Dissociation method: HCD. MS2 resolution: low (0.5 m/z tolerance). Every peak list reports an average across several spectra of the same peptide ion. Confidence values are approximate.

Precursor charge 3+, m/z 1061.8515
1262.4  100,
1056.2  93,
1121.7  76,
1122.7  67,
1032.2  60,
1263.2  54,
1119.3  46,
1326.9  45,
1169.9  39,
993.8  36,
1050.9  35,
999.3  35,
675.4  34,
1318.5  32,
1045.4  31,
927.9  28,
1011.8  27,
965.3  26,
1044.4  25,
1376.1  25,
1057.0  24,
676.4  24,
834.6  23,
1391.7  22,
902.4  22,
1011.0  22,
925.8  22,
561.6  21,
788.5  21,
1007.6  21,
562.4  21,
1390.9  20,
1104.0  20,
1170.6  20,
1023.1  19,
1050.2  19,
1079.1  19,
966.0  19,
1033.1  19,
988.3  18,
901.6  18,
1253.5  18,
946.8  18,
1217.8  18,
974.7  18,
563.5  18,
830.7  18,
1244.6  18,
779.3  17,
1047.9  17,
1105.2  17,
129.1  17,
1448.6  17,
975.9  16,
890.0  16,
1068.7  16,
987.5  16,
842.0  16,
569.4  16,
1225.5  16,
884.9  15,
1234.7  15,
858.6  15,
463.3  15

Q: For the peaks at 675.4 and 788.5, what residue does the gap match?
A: Spacing 113.1 -> leucine or isoleucine (L/I), residue mass 113.1.

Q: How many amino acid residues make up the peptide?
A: Residue count: 28.

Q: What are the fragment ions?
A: 675.4 y(6); 788.5 y(7); 463.3 y(8)++; 1121.7 y(10); 561.6 y(10)++; 890.0 y(15)++; 946.8 y(16)++; 1011.0 y(17)++; 1068.7 y(18)++; 1119.3 y(19)++; 1169.9 y(20)++; 1262.4 y(22)++; 842.0 y(22)+++; 1390.9 y(24)++; 999.3 y(26)+++; 974.7 b(17)++; 1032.2 b(18)++; 1376.1 b(24)++; 129.1 y(1)-H2O; 1023.1 b(18)-H2O++; 1056.2 parent-H2O+++; 1122.7 y(10) isotope

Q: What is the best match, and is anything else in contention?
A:
1) TSTNEQGQTTDEIRKEEDPVHIIQASEK (very strong, 99%)